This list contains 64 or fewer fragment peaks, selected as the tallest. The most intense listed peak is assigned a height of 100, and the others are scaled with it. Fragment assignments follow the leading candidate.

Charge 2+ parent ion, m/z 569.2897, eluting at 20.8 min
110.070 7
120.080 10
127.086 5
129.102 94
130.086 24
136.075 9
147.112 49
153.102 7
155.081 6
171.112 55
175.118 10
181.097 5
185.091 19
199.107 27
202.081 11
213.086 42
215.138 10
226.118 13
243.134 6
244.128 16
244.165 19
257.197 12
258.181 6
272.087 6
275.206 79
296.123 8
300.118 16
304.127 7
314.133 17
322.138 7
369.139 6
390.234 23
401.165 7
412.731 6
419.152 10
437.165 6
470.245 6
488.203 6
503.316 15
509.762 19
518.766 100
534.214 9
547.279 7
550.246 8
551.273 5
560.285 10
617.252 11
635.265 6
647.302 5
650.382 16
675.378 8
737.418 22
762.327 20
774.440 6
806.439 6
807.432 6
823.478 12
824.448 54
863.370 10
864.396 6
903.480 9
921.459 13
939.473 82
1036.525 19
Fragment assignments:
147.11 → y1 +K
275.21 → y2 +K
390.23 → y3 +D
503.32 → y4 +I
650.38 → y5 +F
737.42 → y6 +S
824.45 → y7 +S
412.73 → y7++
939.47 → y8 +D
470.25 → y8++
1036.53 → y9 +P
518.77 → y9++
199.11 → b2 +TP
314.13 → b3 +D
401.17 → b4 +S
635.27 → b6 +SF
863.37 → b8 +ID
129.10 → y1-H2O
130.09 → y1-NH3
257.20 → y2-H2O
258.18 → y2-NH3
806.44 → y7-H2O
921.46 → y8-H2O
509.76 → y9-H2O++
181.10 → b2-H2O
296.12 → b3-H2O
617.25 → b6-H2O
171.11 → a2
560.29 → prec-H2O++
185.09 → internal-PD-CO
213.09 → internal-PD
244.13 → internal-DK
300.12 → internal-PDS
304.13 → internal-SSF-H2O
322.14 → internal-SSF
437.17 → internal-DSSF
534.21 → internal-PDSSF
647.30 → internal-PDSSFI
120.08 → Imm-F
Likeliest peptide: TPDSSFIDKK [99%]
Elemental formula: C50H80N12O18; Monoisotopic mass: 1136.5714 Da; Mass error: -5.7 ppm; Share of listed intensity explained: 81%; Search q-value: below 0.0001; Observed mass: 1136.565 Da

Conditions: Protease: trypsin. Fragmentation by HCD; spectra measured on Orbitrap Exploris 480.